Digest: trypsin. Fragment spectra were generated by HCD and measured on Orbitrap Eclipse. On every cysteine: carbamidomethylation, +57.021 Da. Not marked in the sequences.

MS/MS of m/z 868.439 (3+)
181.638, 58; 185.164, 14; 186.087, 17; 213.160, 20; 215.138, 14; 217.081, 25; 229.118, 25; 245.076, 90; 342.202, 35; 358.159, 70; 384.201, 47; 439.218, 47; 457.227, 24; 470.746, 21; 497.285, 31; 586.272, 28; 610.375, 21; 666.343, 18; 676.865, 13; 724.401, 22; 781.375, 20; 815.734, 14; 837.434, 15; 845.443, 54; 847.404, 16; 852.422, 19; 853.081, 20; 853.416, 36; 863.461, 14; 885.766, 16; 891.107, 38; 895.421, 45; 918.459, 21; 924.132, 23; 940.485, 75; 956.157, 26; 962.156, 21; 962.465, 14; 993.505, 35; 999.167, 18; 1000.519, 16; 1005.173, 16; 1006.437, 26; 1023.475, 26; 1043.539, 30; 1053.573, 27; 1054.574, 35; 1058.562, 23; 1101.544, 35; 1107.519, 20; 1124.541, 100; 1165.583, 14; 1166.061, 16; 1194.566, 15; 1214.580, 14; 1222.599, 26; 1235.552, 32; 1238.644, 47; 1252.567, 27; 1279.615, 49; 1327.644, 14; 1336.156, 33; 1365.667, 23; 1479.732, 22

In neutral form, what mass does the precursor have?
Neutral mass: 2602.295 Da; formula: (m/z − 1.00728) × 3.

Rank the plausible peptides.
FVHIINTDIANLQTQNDNLYEK
Confidence: 99%

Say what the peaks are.
y9 at 1124.54, b8 at 940.49, y3 at 439.22, b3 at 384.20, b11 at 1238.64, y7 at 895.42, b9 isotope at 1054.57, y19-H2O++ at 1101.54, y10-NH3 at 1235.55, b4 at 497.29, b9 at 1053.57, y10 at 1252.57, y8-NH3 at 1006.44, y8 at 1023.48, y11 at 1365.67, y12 at 1479.73, b6 at 724.40, b8++ at 470.75, b5 at 610.38, y6 at 781.38, y5 at 666.34

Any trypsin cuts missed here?
Zero missed sites.